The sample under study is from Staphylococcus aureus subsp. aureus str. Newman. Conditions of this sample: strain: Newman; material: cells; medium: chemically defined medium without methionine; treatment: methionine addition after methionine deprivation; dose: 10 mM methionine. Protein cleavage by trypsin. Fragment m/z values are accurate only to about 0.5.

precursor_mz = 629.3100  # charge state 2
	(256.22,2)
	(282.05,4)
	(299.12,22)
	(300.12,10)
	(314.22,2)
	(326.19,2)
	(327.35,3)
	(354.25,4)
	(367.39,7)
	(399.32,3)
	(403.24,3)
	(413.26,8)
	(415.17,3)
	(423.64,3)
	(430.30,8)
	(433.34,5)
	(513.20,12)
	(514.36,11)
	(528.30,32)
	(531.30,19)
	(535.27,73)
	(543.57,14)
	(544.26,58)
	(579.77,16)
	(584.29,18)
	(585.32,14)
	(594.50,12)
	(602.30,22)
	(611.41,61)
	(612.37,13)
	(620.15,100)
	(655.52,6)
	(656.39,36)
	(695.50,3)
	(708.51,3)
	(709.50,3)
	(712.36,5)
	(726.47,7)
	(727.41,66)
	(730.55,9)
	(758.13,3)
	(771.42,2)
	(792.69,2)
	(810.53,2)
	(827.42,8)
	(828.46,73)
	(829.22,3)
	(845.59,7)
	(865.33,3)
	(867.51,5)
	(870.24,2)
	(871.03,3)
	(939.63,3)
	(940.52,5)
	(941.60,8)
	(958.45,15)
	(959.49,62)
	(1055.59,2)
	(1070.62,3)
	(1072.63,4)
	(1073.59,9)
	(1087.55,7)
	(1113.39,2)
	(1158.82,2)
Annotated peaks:
* 299.12 = b3
* 413.26 = y3 or b4-NH3
* 430.30 = b4
* 513.20 = b5-H2O
* 528.30 = y4
* 531.30 = b5
* 535.27 = y9-H2O++
* 544.26 = y9++
* 579.77 = y10++
* 584.29 = b6-H2O
* 602.30 = b6
* 620.15 = precursor-H2O++
* 656.39 = y5
* 712.36 = b7-H2O
* 727.41 = y6
* 810.53 = y7-H2O
* 827.42 = b8-H2O
* 828.46 = y7
* 940.52 = b9-H2O
* 941.60 = b9-NH3 or y8-H2O
* 958.45 = b9
* 959.49 = y8
* 1055.59 = b10-H2O
* 1073.59 = b10
* 1087.55 = y9
Proposed peptide: VAQMTAQDIDR[+10.0083] (almost certain, 99%)
Share of listed intensity explained: 73% | Bond coverage: 9 of 10 | Stretches of unproven order: D8-I9